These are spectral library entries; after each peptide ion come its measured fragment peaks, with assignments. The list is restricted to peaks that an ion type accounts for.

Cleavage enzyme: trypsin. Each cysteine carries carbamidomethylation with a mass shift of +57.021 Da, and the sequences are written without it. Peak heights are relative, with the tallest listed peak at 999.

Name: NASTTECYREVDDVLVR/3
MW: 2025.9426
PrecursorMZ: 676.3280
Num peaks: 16
86.099 513 Imm-L/I
158.089 788 a2
175.116 530 y1
257.155 671 y2-NH3
274.185 425 y2
370.241 390 y3-NH3
457.221 352 b5-H2O
486.350 999 y4
601.381 703 y5
716.405 284 y6
815.487 390 y7
877.932 356 y14²⁺
912.400 441 y15-H2O²⁺
921.405 211 y15²⁺
944.514 230 y8
1406.667 141 y11-NH3
Confidence: firm, 99%